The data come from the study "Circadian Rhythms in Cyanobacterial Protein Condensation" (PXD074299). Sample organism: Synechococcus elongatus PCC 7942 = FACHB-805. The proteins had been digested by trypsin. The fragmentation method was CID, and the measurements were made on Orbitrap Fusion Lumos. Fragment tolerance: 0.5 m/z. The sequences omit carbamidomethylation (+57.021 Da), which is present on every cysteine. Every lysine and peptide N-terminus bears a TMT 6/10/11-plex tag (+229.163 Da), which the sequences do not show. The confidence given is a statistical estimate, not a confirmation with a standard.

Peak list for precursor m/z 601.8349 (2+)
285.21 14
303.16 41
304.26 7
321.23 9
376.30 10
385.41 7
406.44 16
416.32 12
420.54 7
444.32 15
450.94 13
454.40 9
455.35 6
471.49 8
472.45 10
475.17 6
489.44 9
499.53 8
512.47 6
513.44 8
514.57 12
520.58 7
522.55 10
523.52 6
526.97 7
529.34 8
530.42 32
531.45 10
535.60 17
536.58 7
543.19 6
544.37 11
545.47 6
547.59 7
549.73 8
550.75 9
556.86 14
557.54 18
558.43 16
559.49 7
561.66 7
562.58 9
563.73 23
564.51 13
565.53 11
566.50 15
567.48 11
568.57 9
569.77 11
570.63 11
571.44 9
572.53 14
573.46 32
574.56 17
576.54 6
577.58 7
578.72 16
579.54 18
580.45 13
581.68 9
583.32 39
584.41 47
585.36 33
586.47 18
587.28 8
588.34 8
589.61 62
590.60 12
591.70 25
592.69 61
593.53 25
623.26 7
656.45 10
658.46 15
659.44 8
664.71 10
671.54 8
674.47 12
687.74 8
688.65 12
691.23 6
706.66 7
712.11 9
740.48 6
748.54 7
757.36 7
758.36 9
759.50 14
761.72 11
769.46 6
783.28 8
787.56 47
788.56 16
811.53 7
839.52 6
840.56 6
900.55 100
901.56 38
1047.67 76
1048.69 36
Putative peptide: VDETIIFH
ID confidence: 98%
Precursor error: +0.6 ppm
Cleavages seen: 6 of 7
Precursor neutral mass: 1201.655 Da
Termini: one end was not made by the enzyme
Peaks accounted for: [(285.21, "y2-H2O"), (303.16, "y2"), (416.32, "y3 or a2"), (444.32, "b2"), (529.34, "y4"), (573.46, "b3"), (592.69, "parent-H2O++"), (656.45, "b4-H2O"), (674.47, "b4"), (759.50, "y6"), (769.46, "b5-H2O"), (787.56, "b5"), (788.56, "b5 M+1"), (900.55, "b6"), (901.56, "b6 M+1"), (1047.67, "b7"), (1048.69, "b7 M+1")]